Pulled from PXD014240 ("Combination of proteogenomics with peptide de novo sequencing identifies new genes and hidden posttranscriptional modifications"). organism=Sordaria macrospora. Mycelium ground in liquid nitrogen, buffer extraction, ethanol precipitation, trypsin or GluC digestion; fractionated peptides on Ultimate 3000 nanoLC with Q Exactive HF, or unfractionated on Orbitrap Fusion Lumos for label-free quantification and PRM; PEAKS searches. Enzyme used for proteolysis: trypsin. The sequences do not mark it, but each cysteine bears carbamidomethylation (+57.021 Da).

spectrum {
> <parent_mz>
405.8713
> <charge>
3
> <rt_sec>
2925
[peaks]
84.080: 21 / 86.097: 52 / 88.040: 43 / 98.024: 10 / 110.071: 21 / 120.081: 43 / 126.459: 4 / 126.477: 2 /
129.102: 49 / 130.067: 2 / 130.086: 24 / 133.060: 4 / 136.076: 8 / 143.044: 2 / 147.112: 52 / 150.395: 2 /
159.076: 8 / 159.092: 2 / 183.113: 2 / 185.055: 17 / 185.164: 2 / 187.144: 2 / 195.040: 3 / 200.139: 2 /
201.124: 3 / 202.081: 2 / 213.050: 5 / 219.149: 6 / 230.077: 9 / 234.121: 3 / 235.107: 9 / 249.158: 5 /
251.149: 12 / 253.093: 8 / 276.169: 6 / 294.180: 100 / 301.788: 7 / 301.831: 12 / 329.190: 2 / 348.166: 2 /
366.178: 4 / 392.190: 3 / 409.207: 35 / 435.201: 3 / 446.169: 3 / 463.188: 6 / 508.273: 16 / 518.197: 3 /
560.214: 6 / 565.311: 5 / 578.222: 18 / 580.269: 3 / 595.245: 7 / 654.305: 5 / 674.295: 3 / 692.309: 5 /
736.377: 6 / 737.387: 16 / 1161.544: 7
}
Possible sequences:
  DNLHDLVDFK | confident
Mods: none
Molecular formula: C54H82N14O18
Organism: Sordaria macrospora
Order not shown by the fragments: D1-N2, L3-D5
Explained peaks:
147.112 → y1
294.180 → y2
409.207 → y3
508.273 → y4
230.077 → b2
595.245 → b5
129.102 → y1-H2O
130.086 → y1-NH3
276.169 → y2-H2O
213.050 → b2-NH3
463.188 → b4-NH3
578.222 → b5-NH3
88.040 → a1
202.081 → a2
251.149 → internal-LH
253.093 → internal-HD
366.178 → internal-LHD
84.080 → imm. K-NH3
86.097 → imm. L/I
110.071 → imm. H
120.081 → imm. F